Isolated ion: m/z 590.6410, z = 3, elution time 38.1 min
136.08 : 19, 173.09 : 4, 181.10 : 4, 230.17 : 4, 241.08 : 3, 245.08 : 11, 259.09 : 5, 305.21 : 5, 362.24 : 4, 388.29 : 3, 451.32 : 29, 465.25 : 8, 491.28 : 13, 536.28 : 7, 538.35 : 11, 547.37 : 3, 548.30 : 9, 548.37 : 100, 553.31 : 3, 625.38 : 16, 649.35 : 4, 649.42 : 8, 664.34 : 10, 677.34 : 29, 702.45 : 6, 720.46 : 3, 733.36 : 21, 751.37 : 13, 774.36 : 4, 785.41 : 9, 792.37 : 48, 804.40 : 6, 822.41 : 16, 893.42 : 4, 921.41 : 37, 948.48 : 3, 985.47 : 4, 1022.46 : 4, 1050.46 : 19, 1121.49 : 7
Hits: {"(tmtpro)-GEGEDEEATPK(tmtpro)": "99%"}
PTMs: a TMTpro tag on the N-terminus and a TMTpro tag on K11
Elemental formula: C62[13C]14H122N14[15N]4O29
Protein match: Reticulon (Rtn1, M0R608)
Location: 26-36
Species: Rattus norvegicus
Neutral mass: 1768.901 Da
Order taken from the database: none
Assigned peaks: y2 548.37 | b5 792.37 | b6 921.41 | y1 451.32 | b4 677.34 | b7 1050.46 | b2 491.28 | internal-ED 245.08 | b3 548.30 | y3 649.42 | b8 1121.49 | y4-H2O 702.45 | tag ion 305.21 | internal-EE 259.09 | a6 893.42 | a7 1022.46 | b1 362.24 | b5-H2O 774.36 | internal-AT 173.09 | a4 649.35 | internal-EE-H2O 241.08 | y4 720.46

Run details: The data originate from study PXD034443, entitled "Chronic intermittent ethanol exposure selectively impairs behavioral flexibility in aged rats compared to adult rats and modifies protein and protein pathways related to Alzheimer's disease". Organism(s): Rattus norvegicus. Recorded for this sample: material: hippocampus; time: young adult (8 weeks old at start); tmt mix: ethanol gavage and water gavage rats; fraction: 4. Enzyme: trypsin. Instrument used: Q Exactive HF.